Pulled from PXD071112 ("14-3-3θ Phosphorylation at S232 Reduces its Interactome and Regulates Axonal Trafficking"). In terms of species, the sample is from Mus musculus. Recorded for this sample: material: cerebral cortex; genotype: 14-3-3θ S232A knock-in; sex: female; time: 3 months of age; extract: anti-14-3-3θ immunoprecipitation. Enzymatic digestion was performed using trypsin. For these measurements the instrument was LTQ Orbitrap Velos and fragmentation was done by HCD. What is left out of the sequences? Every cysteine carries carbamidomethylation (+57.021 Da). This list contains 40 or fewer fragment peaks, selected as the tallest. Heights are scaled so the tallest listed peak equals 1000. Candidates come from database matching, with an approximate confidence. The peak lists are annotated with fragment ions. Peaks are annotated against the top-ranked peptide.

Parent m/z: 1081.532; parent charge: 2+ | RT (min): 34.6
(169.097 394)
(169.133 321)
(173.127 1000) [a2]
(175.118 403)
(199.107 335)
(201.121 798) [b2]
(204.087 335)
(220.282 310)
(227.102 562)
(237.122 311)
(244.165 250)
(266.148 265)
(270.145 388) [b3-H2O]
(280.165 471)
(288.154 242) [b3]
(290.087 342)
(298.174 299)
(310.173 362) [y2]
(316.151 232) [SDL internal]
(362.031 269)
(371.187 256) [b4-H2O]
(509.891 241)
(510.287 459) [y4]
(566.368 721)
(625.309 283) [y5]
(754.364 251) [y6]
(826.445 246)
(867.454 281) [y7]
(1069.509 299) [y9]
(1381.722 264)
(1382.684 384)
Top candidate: SLSTYSAAALQSDLEDSLYK
Reliability: strong
Mods: none
Chemical formula: C94H148N22O36
Theoretical neutral mass: 2161.0427 Da
Intensity explained: 42%
Bond coverage: 8 of 19
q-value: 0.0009
Protein: SRC kinase signaling inhibitor 1 (Srcin1, A0A571BG39)
Species: Mus musculus
Order taken from the database: S1-L2, T4-Q11, S12-D13, S17-L18, Y19-K20